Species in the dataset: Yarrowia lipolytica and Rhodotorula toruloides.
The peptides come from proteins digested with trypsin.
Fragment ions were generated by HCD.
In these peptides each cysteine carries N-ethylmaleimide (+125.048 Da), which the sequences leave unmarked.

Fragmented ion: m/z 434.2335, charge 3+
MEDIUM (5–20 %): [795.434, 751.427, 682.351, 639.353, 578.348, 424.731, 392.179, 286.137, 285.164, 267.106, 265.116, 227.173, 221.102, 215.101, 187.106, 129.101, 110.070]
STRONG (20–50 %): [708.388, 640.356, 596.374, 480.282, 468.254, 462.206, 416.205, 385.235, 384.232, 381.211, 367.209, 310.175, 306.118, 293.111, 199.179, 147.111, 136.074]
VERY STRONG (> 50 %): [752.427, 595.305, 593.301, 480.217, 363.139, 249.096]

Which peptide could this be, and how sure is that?
EHGGVLIDVAYK
Estimated confidence: very high

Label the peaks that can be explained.
110.07 (immonium H); 129.10 (y1-H2O); 136.07 (immonium Y); 147.11 (y1); 187.11 (int. DV-CO); 199.18 (int. LI-CO); 215.10 (int. DV); 227.17 (int. LI); 249.10 (b2-H2O); 267.11 (b2); 286.14 (int. DVA); 306.12 (b3-H2O); 310.18 (y2); 363.14 (b4-H2O); 381.21 (y3); 462.21 (b5-H2O); 480.22 (b5); 480.28 (y4); 593.30 (b6); 595.31 (y5); 708.39 (y6)

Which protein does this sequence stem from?
Pentafunctional AROM polypeptide (RHTO0S_08e04588g, A0A061B2K6, Rhodotorula toruloides), residues 1566 to 1577 (other genes whose proteins hold it: 2).